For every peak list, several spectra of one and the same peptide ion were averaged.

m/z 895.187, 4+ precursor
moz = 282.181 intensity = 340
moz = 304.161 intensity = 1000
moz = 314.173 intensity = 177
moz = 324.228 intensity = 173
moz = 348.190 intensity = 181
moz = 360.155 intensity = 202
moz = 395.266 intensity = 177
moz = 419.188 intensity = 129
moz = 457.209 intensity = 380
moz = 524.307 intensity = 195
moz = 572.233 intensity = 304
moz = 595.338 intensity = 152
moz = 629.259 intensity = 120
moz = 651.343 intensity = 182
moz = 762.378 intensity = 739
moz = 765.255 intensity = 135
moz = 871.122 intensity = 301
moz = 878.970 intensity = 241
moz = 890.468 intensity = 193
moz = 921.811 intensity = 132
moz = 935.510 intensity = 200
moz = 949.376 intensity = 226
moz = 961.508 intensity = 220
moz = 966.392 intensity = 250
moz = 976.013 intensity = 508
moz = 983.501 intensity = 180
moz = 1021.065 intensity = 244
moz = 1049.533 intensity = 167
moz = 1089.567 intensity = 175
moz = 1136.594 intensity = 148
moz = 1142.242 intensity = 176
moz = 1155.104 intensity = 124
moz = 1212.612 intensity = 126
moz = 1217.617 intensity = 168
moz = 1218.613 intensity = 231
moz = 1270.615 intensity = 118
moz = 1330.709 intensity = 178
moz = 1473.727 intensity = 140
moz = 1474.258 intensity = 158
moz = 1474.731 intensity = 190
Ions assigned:
| m/z | ion |
|---|---|
| 304.161 | y2 |
| 762.378 | y6 |
| 457.209 | internal PPFD |
| 572.233 | internal PPFDN[Deamidated] |
| 871.122 | y23+++ |
| 878.970 | y15++ |
| 1218.613 | y10 isotope |
| 949.376 | b8-H2O |
| 961.508 | y8 |
| 360.155 | internal PFD |
| 935.510 | y16++ |
| 890.468 | y7 |
| 348.190 | b3 |
| 1330.709 | y11 |
| 1089.567 | y9 |
| 1217.617 | y10 |
| 419.188 | y3 |
| 629.259 | internal PPFDN[Deamidated]G |
Shortlist:
1) ALYC[Carbamidomethyl]TEN[Deamidated]NPPFDN[Deamidated]GLLNAQLLQQAKPFVDER: 35%
2) ALYC[Carbamidomethyl]TENN[Deamidated]PPFDN[Deamidated]GLLNAQLLQQAKPFVDER: 25%
3) ALYC[Carbamidomethyl]TENNPPFDN[Deamidated]GLLN[Deamidated]AQLLQQAKPFVDER: 25%
4) another sequence or form: 15%
Organism: Escherichia coli

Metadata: The specimen is from Escherichia coli. Ions fragmented via HCD.